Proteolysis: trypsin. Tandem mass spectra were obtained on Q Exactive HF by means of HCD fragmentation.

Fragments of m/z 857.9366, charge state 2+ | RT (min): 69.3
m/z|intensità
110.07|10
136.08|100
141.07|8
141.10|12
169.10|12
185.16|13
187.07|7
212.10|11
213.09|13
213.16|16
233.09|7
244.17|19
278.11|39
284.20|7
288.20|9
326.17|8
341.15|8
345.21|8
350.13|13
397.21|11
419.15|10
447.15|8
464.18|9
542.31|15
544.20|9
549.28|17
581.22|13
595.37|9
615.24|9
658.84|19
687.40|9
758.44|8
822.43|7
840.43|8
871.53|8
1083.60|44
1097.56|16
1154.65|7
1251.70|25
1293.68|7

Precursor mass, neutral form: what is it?
Result 1713.859 Da; calc: (m/z − 1.00728) × 2.

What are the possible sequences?
1. ADYNPAPDLASALATPK: confident

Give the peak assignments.
immonium Y 136.08
y11 1083.60
int. YN 278.11
y13 1251.70
y2 244.17
y11^2 542.31
b3 350.13
int. PD 213.09
int. PA 169.10
int. PA-CO 141.10
int. NP 212.10
int. APDL 397.21
y7 687.40
b4 464.18
b6-NH3 615.24
b5-NH3 544.20
y9 871.53
y3 345.21
int. PDL 326.17
b4-NH3 447.15
y8 758.44
y12 1154.65
b2 187.07

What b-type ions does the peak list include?
b2, b3 and b4.